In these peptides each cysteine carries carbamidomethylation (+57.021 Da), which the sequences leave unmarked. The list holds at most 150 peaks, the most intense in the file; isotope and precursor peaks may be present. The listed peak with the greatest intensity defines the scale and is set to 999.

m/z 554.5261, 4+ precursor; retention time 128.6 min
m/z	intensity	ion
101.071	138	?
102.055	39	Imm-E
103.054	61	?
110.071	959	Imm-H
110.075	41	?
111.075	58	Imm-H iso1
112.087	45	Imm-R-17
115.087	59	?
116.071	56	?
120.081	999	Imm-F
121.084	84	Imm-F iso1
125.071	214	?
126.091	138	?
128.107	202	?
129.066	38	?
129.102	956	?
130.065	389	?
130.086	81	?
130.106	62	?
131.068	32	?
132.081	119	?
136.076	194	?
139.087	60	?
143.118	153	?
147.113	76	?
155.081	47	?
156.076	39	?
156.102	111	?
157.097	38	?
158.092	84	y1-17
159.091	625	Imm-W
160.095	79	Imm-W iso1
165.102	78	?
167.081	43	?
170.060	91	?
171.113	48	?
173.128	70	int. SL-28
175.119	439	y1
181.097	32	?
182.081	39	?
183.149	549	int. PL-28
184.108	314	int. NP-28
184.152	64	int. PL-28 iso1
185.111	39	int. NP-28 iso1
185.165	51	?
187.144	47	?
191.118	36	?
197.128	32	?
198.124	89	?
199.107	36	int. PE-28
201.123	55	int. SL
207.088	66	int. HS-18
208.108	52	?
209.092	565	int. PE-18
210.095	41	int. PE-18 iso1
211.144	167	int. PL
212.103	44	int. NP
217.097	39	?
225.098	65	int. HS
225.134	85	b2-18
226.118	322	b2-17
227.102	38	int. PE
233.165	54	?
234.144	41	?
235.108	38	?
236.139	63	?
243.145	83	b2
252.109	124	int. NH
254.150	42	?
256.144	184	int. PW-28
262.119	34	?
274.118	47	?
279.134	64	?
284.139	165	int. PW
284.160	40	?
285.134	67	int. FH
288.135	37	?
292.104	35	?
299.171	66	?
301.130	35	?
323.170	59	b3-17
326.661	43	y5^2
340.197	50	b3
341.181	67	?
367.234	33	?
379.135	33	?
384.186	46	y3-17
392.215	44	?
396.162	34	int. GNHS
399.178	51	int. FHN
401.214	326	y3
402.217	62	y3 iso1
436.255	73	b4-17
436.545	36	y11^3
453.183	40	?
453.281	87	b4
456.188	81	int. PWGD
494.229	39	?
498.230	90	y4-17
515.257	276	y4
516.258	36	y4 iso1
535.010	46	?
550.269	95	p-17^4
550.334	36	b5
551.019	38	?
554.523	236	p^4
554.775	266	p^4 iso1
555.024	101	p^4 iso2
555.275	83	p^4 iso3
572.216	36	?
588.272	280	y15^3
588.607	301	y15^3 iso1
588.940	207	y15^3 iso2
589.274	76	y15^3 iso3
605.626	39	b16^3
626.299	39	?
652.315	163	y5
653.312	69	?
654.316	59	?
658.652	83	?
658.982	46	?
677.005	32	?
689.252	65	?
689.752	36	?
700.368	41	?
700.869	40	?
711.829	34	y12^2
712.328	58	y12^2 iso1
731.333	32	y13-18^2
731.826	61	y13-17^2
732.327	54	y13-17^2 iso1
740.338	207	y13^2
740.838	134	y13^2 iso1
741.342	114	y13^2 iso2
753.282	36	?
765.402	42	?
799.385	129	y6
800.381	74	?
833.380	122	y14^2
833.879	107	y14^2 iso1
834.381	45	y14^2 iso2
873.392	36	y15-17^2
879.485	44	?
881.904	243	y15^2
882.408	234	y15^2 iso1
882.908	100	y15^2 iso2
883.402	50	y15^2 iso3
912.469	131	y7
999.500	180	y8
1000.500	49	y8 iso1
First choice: NKPLPWGDGNHSLFHNPER
Chance of being right: 98%
Other candidates: nothing close
PTMs: none
Elemental formula: C99H143N31O28
Calculated monoisotopic mass: 2214.0719 Da
Mass error: +1.5 ppm
Taxon: Brugia malayi
Measured neutral mass: 2214.075 Da
Residues the ladder does not order: N1-K2, G9-H11, P17-E18

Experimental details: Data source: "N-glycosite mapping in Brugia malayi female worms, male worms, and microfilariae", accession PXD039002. Derived from Brugia malayi. Conditions of this sample: material: microfilariae; time: microfilariae; treatment: PNGase F deglycosylation in 18O water; extract: total tryptic peptides (no enrichment). Enzymatic digestion was performed using trypsin. Instrument and fragmentation method: Q Exactive, HCD.